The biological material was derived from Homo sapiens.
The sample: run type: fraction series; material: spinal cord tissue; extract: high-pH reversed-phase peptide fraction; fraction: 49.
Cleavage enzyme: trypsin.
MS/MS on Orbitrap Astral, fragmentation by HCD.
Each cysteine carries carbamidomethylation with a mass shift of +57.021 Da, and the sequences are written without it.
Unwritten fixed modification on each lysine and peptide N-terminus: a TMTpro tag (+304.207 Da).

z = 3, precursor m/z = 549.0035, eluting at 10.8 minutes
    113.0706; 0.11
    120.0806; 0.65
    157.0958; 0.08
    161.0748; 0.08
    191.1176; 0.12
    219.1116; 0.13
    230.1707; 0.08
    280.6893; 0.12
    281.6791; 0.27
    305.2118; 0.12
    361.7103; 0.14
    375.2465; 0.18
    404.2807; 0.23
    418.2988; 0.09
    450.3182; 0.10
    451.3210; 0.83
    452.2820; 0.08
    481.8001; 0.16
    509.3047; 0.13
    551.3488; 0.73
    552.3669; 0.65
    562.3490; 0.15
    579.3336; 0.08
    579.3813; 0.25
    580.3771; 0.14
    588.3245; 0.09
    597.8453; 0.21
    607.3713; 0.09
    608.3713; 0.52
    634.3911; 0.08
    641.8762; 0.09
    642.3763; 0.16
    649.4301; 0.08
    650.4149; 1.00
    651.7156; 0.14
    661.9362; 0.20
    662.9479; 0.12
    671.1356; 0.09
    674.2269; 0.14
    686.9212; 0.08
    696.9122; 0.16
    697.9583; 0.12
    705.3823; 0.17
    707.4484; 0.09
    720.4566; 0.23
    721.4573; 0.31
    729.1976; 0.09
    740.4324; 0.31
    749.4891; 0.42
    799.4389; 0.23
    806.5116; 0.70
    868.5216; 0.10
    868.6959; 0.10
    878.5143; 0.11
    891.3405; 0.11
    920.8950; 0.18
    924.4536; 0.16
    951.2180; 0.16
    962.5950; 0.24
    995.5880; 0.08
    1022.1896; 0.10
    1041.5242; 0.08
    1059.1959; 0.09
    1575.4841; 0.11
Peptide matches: {"VFVVGVGMTK": "99%"}
Modified residues: only the fixed ones
Theoretical neutral mass: 1643.9930 Da
Precursor error: -2.6 ppm
Intensity explained: 47%
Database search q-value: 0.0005
Source protein: Sterol carrier protein 2 (SCP2, P22307)
Observed mass: 1643.989 Da
Peak annotations: {"y1 +K": 451.3210, "y2 +T": 552.3669, "y4 +GM": 740.4324, "y7 +VGV": 995.5880, "b1 +V": 404.2807, "b2 +F": 551.3488, "b3 +V": 650.4149, "b4 +V": 749.4891, "b5 +G": 806.5116, "b7 +VG": 962.5950, "y4-H2O++": 361.7103, "y6-H2O": 878.5143, "int. VG": 157.0958, "imm(F)": 120.0806, "intact tag": 305.2118}